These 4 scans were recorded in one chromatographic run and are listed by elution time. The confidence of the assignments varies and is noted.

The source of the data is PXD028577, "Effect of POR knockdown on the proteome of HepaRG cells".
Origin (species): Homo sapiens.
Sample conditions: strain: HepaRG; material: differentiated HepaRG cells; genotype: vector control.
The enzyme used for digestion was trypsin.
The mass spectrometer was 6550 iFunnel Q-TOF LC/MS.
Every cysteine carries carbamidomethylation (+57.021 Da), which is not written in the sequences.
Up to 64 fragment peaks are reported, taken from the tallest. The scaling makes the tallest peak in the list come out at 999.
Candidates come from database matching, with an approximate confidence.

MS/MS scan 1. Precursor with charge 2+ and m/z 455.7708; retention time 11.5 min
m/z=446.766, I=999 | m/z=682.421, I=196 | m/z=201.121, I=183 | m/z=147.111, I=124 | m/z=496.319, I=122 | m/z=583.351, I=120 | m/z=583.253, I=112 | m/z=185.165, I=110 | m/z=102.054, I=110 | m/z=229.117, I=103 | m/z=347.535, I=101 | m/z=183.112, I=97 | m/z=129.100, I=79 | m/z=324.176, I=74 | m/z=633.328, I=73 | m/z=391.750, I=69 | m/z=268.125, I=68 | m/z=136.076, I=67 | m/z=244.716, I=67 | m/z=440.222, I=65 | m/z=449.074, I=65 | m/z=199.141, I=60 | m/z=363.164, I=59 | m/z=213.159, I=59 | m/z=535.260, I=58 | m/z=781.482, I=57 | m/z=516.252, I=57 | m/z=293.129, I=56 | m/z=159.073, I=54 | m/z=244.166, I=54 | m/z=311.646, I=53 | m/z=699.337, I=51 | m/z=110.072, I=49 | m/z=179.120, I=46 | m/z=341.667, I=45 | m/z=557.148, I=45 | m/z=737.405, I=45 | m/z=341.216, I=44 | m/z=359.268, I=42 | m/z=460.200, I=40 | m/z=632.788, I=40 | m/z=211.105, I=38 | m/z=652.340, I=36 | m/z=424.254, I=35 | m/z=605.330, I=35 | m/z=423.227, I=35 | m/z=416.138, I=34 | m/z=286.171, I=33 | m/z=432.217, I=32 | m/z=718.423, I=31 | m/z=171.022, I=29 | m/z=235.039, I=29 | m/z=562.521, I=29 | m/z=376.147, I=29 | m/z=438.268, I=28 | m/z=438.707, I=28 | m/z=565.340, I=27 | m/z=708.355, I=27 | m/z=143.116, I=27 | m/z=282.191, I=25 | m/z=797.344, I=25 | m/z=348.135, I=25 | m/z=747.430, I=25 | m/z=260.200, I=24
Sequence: EVVSHVIK
ID confidence: near certain, 99%
Next best: none in contention
Fragment assignments:
m/z 147.111: y1
m/z 260.200: y2
m/z 359.268: y3
m/z 496.319: y4
m/z 583.351: y5
m/z 682.421: y6
m/z 781.482: y7
m/z 229.117: b2
m/z 129.100: y1-H2O
m/z 565.340: y5-H2O
m/z 211.105: b2-H2O
m/z 633.328: b6-H2O
m/z 102.054: a1
m/z 201.121: a2
m/z 446.766: precursor-H2O(2+)
m/z 185.165: VI-CO internal
m/z 199.141: VV internal
m/z 213.159: VI internal
m/z 110.072: immonium H

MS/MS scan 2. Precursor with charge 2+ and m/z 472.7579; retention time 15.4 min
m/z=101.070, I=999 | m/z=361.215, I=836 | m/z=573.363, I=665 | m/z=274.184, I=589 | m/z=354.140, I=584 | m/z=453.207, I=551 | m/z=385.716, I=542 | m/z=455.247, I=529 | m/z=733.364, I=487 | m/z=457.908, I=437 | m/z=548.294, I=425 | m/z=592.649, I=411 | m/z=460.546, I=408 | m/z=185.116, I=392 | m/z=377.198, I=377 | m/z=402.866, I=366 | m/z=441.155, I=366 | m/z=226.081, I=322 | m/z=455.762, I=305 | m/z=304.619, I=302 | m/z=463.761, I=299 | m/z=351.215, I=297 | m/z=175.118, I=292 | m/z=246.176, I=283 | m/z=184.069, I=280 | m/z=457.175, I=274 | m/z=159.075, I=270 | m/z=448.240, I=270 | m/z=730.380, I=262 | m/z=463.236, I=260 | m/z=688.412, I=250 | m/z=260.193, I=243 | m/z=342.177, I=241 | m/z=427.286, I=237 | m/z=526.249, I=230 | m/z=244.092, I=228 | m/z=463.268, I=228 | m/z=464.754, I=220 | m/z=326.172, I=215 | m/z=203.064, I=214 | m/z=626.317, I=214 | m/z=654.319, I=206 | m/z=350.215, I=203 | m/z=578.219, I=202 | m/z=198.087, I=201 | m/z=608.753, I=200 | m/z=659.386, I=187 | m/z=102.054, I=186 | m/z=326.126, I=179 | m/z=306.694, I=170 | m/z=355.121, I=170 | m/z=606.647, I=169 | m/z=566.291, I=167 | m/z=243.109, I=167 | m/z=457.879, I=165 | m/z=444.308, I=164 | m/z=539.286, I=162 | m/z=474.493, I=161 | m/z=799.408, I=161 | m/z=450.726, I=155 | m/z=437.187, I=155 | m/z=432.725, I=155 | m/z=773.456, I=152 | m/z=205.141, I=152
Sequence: ENQVLSVR
ID confidence: likely, 70%
Next best: none in contention
Fragment assignments:
m/z 175.118: y1
m/z 274.184: y2
m/z 361.215: y3
m/z 573.363: y5
m/z 351.215: y6(2+)
m/z 244.092: b2
m/z 226.081: b2-H2O
m/z 354.140: b3-H2O
m/z 355.121: b3-NH3
m/z 453.207: b4-H2O
m/z 566.291: b5-H2O
m/z 102.054: a1
m/z 463.761: precursor-H2O(2+)
m/z 101.070: immonium Q

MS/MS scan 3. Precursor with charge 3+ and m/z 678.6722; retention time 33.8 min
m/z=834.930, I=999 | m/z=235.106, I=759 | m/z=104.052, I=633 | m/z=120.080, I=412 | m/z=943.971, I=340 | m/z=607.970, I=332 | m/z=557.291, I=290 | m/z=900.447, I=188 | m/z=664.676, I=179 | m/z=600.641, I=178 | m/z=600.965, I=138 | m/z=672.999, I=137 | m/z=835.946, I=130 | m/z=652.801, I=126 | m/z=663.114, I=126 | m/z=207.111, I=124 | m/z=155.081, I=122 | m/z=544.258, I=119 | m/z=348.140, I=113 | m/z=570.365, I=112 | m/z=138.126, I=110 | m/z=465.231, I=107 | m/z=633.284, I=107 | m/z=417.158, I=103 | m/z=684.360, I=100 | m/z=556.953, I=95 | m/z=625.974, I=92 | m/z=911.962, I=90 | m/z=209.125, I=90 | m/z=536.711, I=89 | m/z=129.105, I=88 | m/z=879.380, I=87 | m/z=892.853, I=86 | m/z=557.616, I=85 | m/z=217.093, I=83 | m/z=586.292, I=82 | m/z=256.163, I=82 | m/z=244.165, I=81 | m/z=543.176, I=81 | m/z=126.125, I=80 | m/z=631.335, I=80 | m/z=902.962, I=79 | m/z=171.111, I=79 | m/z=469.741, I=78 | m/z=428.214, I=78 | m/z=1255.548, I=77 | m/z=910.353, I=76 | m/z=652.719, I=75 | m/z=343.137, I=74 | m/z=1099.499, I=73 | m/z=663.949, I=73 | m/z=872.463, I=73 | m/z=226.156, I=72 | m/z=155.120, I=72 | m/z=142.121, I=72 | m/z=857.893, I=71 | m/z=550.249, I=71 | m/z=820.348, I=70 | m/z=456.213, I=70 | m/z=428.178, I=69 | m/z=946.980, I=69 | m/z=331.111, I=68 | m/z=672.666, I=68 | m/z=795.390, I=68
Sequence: FSMPGFKGEGPDVDVNLPK
ID confidence: very likely, 90%
Next best: none in contention
Fragment assignments:
m/z 244.165: y2
m/z 570.365: y5
m/z 684.360: y13(2+)
m/z 834.930: y16(2+)
m/z 556.953: y16(3+)
m/z 900.447: y17(2+)
m/z 600.641: y17(3+)
m/z 943.971: y18(2+)
m/z 235.106: b2
m/z 795.390: b7
m/z 226.156: y2-H2O
m/z 217.093: b2-H2O
m/z 348.140: b3-H2O
m/z 207.111: a2
m/z 672.666: precursor-H2O(3+)
m/z 672.999: precursor-NH3(3+)
m/z 155.081: PG internal
m/z 428.214: VDVN internal
m/z 104.052: immonium M
m/z 120.080: immonium F

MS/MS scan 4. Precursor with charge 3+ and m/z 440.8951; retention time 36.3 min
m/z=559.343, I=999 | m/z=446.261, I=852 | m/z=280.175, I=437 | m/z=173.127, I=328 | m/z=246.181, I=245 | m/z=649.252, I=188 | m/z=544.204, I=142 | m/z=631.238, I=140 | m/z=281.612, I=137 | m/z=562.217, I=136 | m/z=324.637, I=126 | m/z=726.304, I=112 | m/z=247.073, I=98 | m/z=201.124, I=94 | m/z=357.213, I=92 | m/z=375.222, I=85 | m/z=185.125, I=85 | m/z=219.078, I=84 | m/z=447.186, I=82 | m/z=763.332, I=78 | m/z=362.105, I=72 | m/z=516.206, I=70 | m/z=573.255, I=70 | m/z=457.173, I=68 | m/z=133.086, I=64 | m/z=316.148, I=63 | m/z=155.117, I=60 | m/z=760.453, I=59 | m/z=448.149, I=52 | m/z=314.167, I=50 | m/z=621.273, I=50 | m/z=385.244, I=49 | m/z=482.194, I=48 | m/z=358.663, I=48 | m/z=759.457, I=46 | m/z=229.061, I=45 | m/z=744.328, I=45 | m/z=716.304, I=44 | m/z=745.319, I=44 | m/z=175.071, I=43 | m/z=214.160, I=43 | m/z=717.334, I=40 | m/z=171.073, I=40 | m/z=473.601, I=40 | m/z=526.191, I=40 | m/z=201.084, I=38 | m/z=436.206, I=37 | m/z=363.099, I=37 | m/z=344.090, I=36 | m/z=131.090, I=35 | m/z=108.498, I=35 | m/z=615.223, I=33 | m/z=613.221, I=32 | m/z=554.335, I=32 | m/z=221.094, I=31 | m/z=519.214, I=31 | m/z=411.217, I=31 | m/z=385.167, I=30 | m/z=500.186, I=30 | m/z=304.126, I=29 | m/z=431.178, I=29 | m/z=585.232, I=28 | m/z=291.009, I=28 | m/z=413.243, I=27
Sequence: SLDMDSIIAEVK
ID confidence: near certain, 99%
Next best: none in contention
Fragment assignments:
m/z 246.181: y2
m/z 375.222: y3
m/z 446.261: y4
m/z 559.343: y5
m/z 280.175: y5(2+)
m/z 759.457: y7
m/z 201.124: b2
m/z 316.148: b3
m/z 447.186: b4
m/z 562.217: b5
m/z 649.252: b6
m/z 357.213: y3-H2O
m/z 544.204: b5-H2O
m/z 631.238: b6-H2O
m/z 744.328: b7-H2O
m/z 173.127: a2
m/z 219.078: DM-CO internal
m/z 247.073: DM internal
m/z 314.167: IAE internal
m/z 385.244: SIIA internal